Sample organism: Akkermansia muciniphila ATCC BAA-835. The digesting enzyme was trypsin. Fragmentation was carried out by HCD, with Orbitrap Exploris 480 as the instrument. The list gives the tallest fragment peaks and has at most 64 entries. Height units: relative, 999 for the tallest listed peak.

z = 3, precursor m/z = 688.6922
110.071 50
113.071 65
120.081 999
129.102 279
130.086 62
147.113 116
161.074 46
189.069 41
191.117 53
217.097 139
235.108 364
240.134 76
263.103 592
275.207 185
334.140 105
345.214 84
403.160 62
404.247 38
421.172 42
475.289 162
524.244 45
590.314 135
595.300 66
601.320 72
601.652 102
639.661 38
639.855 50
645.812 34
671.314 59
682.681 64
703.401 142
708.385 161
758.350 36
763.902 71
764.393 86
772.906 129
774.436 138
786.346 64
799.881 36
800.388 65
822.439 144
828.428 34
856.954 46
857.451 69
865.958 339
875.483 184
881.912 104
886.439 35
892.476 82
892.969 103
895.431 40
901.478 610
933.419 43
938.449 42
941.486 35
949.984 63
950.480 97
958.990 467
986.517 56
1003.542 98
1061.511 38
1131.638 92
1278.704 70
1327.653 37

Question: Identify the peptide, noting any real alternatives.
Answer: FDASVEHFKQTALDAEKK
Posterior probability: 90%
Also possible: none found

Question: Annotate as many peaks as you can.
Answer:
ion	m/z
imm(H)	110.07
imm(F)	120.08
y1-18	129.10
y1-17	130.09
y1	147.11
a2	235.11
b2	263.10
y2	275.21
b3	334.14
b4-18	403.16
y3	404.25
b4	421.17
y4	475.29
y5	590.31
y16^3	601.32
y16^3+i	601.65
y17^3	639.66
y11^2	639.86
b11^2	645.81
parent-18^3	682.68
y6	703.40
y12^2	708.39
a7	758.35
y13-18^2	763.90
y13-17^2	764.39
y13^2	772.91
y7	774.44
b7	786.35
y14^2	822.44
y15-18^2	856.95
y15-17^2	857.45
y15^2	865.96
y8	875.48
y16-18^2	892.48
y16-17^2	892.97
b16^2	895.43
y16^2	901.48
b8	933.42
y17-18^2	949.98
y17-18^2+i	950.48
y17^2	958.99
y9-17	986.52
y9	1003.54
b9	1061.51
y10	1131.64
y11	1278.70